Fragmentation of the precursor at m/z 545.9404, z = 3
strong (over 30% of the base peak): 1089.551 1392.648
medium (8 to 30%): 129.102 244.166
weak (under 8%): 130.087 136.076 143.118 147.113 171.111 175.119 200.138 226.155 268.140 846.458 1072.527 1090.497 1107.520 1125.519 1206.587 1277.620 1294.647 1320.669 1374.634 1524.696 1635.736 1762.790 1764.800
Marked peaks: 147.113 is y1 | 244.166 is y2 | 268.140 is b2 | 1107.520 is b9 | 1206.587 is b10 | 1277.620 is b11 | 1392.648 is b12 | 129.102 is y1-H2O | 130.087 is y1-NH3 | 226.155 is y2-H2O | 1090.497 is b9-NH3 | 1374.634 is b12-H2O | 143.118 is internal VA-CO | 171.111 is internal VA
Call: (pyro)-QRPREEQAEVADPK [high]
PTMs: cyclisation to pyroglutamate on the N-terminus; Molecular formula: C68H110N22O25; Theoretical neutral mass: 1634.8012 Da; Precursor mass error: -1.1 ppm; Share of listed intensity explained: 73%; Observed mass: 1634.799 Da

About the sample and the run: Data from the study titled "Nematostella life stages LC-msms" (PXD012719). Species of origin: Nematostella vectensis. Proteins were digested with trypsin. For these measurements the instrument was Q Exactive. These are deconvoluted peaks, so an ion of higher charge, the precursor included, can appear at its 1+ m/z.